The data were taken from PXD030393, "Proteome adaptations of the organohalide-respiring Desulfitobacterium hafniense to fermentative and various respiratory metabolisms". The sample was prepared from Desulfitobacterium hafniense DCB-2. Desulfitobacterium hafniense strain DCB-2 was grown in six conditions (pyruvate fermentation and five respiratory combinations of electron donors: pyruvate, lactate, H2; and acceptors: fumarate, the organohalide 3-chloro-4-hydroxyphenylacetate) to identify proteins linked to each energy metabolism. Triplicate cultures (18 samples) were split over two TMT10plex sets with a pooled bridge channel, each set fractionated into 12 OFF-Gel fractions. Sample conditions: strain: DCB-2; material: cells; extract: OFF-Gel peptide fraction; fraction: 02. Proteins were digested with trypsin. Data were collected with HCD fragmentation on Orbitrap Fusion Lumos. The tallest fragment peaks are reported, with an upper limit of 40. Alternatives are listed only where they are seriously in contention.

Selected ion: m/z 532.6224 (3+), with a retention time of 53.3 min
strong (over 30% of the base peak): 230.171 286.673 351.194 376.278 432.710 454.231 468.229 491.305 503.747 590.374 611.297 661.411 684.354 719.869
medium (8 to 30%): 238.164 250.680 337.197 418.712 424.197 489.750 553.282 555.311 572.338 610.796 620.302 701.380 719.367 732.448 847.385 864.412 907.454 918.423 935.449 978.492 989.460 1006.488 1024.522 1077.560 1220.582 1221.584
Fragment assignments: 376.28 (y(1)), 491.31 (y(2)), 590.37 (y(3)), 661.41 (y(4)), 732.45 (y(5)), 1024.52 (y(7)), 572.34 (b(3)), 286.67 (b(3)++), 701.38 (b(4)), 351.19 (b(4)++), 864.41 (b(5)), 432.71 (b(5)++), 935.45 (b(6)), 468.23 (b(6)++), 1006.49 (b(7)), 503.75 (b(7)++), 553.28 (b(8)++), 1220.58 (b(9)), 610.80 (b(9)++), 555.31 (b(3)-NH3), 684.35 (b(4)-NH3), 847.39 (b(5)-NH3), 424.20 (b(5)-NH3++), 918.42 (b(6)-NH3), 989.46 (b(7)-NH3), 907.45 (a(6)), 978.49 (a(7)), 230.17 (intact tag), 611.30 (b(9)++ iso1), 1221.58 (b(9) iso1)
Assignment: (+229.16)-RADEM(+31.99)AAVDK(+229.16), probability 0.90
Chemical formula: C60[13C]8H116N16[15N]2O23S
Cleavages seen: 7 of 9
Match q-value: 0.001
From protein: 4-hydroxy-3-methylbut-2-enyl diphosphate reductase (ispH, B8G2Q3)
Observed mass: 1594.845 Da
Stretches of unproven order: R1-D3